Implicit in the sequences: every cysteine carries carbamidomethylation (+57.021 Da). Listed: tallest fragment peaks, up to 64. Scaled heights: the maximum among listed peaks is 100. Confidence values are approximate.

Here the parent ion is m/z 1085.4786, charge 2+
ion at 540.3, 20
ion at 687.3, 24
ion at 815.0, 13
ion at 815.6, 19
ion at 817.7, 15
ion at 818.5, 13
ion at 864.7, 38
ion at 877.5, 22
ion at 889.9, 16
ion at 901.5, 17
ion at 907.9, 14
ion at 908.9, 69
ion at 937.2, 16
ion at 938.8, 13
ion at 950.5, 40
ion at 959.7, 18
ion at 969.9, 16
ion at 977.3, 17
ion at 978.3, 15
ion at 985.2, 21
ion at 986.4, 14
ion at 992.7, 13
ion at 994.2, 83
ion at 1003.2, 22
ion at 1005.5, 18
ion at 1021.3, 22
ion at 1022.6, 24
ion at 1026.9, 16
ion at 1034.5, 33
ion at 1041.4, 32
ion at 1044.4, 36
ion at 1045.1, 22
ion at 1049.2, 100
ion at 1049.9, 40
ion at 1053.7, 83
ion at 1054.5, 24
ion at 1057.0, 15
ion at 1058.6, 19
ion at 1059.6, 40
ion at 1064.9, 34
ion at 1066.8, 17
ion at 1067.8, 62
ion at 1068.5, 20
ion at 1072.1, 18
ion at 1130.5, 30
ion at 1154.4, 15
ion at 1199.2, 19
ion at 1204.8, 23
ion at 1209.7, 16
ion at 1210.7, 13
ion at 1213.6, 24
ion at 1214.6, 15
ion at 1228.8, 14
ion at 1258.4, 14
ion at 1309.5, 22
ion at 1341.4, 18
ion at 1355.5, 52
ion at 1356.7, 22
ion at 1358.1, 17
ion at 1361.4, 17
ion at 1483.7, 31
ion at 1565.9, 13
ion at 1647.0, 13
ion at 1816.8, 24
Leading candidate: SHEWFKPEGDQGTM[+15.9949]GLTSF
Estimated confidence: 99%
Mods: oxidation on M14 | Mass error: -2.2 ppm | Backbone bonds with an ion: 8 of 18 | Neutral mass: 2168.943 Da
Matched peaks: 540.3: b4 | 687.3: b5 | 908.9: y16²⁺ or b16²⁺ | 1003.2: b18²⁺ | 1041.4: b8 | 1213.6: b10 | 1214.6: b10 iso1 | 1258.4: y12 | 1341.4: b11 | 1355.5: y13 | 1483.7: y14 | 1816.8: y16 or b16

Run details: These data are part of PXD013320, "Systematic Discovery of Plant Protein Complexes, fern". The sample comes from Ceratopteris richardii. The sample: run type: fraction series; material: frond extract; extract: native extract, size exclusion chromatography. Enzyme used for proteolysis: trypsin. The experiment used Orbitrap Fusion as its mass spectrometer. Low-resolution MS/MS; allow 0.5 m/z on fragment masses.